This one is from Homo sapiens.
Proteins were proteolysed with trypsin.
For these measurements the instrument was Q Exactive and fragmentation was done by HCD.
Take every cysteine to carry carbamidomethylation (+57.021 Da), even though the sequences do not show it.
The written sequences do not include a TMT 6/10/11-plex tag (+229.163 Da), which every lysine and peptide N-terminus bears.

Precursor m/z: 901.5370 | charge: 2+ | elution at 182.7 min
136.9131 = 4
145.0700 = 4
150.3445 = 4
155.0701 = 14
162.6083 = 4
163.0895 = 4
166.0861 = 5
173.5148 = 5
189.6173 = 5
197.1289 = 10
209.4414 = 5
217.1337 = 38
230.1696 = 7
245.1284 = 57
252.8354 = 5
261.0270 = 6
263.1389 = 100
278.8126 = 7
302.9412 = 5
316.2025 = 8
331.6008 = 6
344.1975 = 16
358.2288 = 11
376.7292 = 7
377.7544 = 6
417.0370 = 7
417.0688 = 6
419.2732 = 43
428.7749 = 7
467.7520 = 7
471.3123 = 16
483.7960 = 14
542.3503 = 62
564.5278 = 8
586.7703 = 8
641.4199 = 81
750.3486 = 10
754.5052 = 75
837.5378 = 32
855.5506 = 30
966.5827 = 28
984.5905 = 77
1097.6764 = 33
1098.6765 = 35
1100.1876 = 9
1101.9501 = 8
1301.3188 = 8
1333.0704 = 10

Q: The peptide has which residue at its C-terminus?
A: Phenylalanine, symbol F.

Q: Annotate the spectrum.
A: y(1) at 166.09; y(2) at 263.14; b(1) at 358.23; b(2) at 471.31; b(3) at 542.35; b(4) at 641.42; b(5) at 754.51; b(6) at 855.55; b(7) at 984.59; b(8) at 1097.68; y(2)-H2O at 245.13; y(3)-H2O at 344.20; b(6)-H2O at 837.54; b(7)-H2O at 966.58; internal-VP at 197.13; intact tag at 230.17; b(8) M+1 at 1098.68

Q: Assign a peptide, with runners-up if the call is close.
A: QLAVLTELPFVVPF
Posterior probability: 0.99
Also possible: none found

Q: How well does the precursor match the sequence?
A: The calculated m/z is 901.5369, so the error is +0.1 ppm.

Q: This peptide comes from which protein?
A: Ubiquitin-protein ligase E3C (UBE3C, Q15386), residues 682 to 695.

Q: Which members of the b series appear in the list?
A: b1, b2, b3, b4, b5, b6, b7 and b8.